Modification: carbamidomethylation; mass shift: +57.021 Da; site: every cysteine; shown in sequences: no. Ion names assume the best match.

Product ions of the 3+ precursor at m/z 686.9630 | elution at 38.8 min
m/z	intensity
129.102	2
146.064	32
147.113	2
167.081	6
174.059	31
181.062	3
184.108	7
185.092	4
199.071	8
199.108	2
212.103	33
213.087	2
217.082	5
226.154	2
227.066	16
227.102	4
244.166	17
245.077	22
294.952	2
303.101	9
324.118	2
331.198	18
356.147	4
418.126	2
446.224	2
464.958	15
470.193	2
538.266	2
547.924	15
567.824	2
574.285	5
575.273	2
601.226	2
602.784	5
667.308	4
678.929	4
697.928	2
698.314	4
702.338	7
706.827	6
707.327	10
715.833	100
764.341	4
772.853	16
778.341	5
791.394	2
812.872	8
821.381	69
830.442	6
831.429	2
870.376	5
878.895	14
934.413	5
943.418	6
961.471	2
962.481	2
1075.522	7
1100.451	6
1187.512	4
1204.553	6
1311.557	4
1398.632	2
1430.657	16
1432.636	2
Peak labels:
m/z 147.113: y1+
m/z 244.166: y2+
m/z 331.198: y3+
m/z 446.224: y4+
m/z 574.285: y5+
m/z 702.338: y6+
m/z 830.442: y7+
m/z 961.471: y8+
m/z 1075.522: y9+
m/z 538.266: y9++
m/z 1204.553: y10+
m/z 602.784: y10++
m/z 667.308: y11++
m/z 1430.657: y12+
m/z 715.833: y12++
m/z 772.853: y13++
m/z 821.381: y14++
m/z 547.924: y14+++
m/z 878.895: y15++
m/z 943.418: y16++
m/z 174.059: b1+
m/z 303.101: b2+
m/z 418.126: b3+
m/z 129.102: y1-H2O+
m/z 226.154: y2-H2O+
m/z 706.827: y12-H2O++
m/z 707.327: y12-NH3++
m/z 764.341: y13-NH3++
m/z 812.872: y14-NH3++
m/z 870.376: y15-NH3++
m/z 934.413: y16-H2O++
m/z 146.064: a1+
m/z 167.081: int(SP-H2O)
m/z 184.108: int(PN-CO)
m/z 185.092: int(SP)
m/z 199.108: int(PE-CO)
m/z 212.103: int(PN)
m/z 213.087: int(DP)
m/z 217.082: int(ED-CO)
m/z 227.066: int(ED-H2O)
m/z 227.102: int(PE)
m/z 245.077: int(ED)
m/z 356.147: int(PEE)
m/z 601.226: int(PEENM)
m/z 962.481: y8+ iso1
Leading candidate: [+42.0106]-MEDPNPEENMKQQDSPK
Assignment confidence: near certain
PTMs: acetylation on the N-terminus
Molecular formula: C83H131N23O34S2
Share of listed intensity explained: 88%
Source protein: Zinc finger protein 576 (ZNF576, Q9H609)

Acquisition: Species of origin: Homo sapiens. Enzyme used for proteolysis: trypsin. Peptide fragmentation: HCD.